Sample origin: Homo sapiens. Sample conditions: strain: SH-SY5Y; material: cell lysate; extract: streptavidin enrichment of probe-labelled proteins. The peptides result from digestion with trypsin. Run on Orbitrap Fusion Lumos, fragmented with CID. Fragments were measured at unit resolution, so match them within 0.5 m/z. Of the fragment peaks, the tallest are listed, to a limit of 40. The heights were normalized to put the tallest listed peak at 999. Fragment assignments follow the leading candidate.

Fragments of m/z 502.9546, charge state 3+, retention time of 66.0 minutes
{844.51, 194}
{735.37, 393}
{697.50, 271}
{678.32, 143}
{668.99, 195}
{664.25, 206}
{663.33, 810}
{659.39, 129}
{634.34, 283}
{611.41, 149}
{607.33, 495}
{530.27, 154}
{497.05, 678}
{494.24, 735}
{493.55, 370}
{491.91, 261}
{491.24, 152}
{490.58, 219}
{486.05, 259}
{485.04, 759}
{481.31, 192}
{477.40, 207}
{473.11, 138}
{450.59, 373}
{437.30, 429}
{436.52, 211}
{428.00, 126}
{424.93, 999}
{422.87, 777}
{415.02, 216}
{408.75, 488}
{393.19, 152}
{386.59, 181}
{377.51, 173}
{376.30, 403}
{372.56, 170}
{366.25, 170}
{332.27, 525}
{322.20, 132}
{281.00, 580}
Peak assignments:
y2	322.20
y3	393.19
y4	494.24
y5	607.33
y6	678.32
y7	735.37
y9²⁺	611.41
y10²⁺	668.99
y11²⁺	697.50
b7²⁺	450.59
prec-H2O³⁺	497.05
Leading candidate: IGDK[TMT6plex]EGALTAFR, near certain, 99%
Molecular formula: C64[13C]4H112N17[15N]O20 | Monoisotopic mass: 1505.8405 Da | Protein: 26S proteasome non-ATPase regulatory subunit 6 (PSMD6, Q15008) | Taxon: Homo sapiens | Residues whose order the peaks leave open: K4-E5, F11-R12